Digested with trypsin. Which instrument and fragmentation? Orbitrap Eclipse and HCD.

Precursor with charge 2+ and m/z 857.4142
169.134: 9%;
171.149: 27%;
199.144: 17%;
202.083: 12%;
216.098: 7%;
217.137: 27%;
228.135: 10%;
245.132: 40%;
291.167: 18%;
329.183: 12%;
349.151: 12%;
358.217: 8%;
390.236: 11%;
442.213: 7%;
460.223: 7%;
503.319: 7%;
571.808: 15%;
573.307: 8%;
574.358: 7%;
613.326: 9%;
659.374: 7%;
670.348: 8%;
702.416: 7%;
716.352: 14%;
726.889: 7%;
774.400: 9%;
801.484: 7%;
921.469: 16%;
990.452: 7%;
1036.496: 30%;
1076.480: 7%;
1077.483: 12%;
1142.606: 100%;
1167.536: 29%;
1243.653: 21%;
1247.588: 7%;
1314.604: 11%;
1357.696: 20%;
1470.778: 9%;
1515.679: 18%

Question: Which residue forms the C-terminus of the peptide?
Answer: Lysine (K).

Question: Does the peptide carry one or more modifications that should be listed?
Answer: No, nothing to report.

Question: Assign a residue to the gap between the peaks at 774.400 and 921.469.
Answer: Gap: 147.069 | Match: phenylalanine (F) | Residue mass: 147.068

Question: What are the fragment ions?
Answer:
mz,ion
659.374,y6
774.400,y7
921.469,y8
1036.496,y9
1167.536,y10
1314.604,y11
1515.679,y13
199.144,b2
171.149,a2
349.151,internal-SNF

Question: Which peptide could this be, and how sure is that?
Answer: VVSNFMDFDENGVLK
Confidence: secure, 99%

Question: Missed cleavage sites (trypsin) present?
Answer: Zero missed sites.

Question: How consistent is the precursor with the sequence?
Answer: Theory gives m/z 857.4113; the error is then +3.4 ppm.